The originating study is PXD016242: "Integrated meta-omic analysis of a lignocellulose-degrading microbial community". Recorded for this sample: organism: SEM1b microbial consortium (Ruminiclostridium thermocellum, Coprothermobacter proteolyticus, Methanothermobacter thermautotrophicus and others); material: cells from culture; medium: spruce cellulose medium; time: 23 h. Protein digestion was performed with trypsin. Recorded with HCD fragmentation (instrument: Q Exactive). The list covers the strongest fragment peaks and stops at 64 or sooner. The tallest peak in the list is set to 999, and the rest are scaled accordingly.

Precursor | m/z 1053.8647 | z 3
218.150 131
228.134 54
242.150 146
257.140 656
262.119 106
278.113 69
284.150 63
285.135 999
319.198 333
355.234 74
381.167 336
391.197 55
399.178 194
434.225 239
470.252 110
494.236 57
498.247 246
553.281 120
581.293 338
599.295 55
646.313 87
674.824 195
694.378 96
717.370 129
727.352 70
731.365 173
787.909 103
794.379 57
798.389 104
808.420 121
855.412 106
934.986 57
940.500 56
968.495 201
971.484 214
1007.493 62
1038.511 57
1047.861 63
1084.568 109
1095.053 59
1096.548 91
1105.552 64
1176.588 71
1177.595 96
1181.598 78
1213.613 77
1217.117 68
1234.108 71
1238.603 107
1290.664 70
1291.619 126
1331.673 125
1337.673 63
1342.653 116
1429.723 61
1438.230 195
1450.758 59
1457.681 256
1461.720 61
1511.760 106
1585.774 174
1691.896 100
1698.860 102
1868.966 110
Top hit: HFNVTQAGIHADGLLKDEEIYNIFDTAK
Chance of being right: 99%
Theoretical neutral mass: 3158.5673 Da
Precursor mass error: +1.6 ppm
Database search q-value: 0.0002
Taxon: Acetivibrio thermocellus
Precursor neutral mass: 3158.572 Da
Identified fragments: [(218.150, "y2"), (228.134, "internal NI"), (242.150, "internal AGI"), (257.140, "a2"), (262.119, "internal FN"), (278.113, "internal YN"), (285.135, "b2"), (319.198, "y3"), (381.167, "b3-H2O"), (391.197, "internal IYN"), (399.178, "b3"), (434.225, "y4"), (470.252, "a4"), (498.247, "b4"), (553.281, "b10 2+"), (581.293, "y5"), (599.295, "b5"), (646.313, "b12 2+"), (674.824, "b13 2+"), (694.378, "y6"), (727.352, "b6"), (731.365, "b14 2+"), (787.909, "b15 2+"), (798.389, "b7"), (808.420, "y7"), (855.412, "b8"), (934.986, "y16 2+"), (940.500, "a9"), (968.495, "b9"), (971.484, "y8"), (1038.511, "b19 2+"), (1047.861, "p-H2O 3+"), (1084.568, "y9"), (1095.053, "b20 2+"), (1096.548, "y19 2+"), (1105.552, "b10"), (1176.588, "b11"), (1177.595, "b11 13C"), (1181.598, "y21 2+"), (1213.613, "y10"), (1217.117, "y22 2+"), (1291.619, "b12"), (1331.673, "y24 2+"), (1342.653, "y11"), (1429.723, "y26-NH3 2+"), (1438.230, "y26 2+"), (1457.681, "y12"), (1461.720, "b14"), (1511.760, "y27 2+"), (1585.774, "y13"), (1698.860, "y14"), (1868.966, "y16")]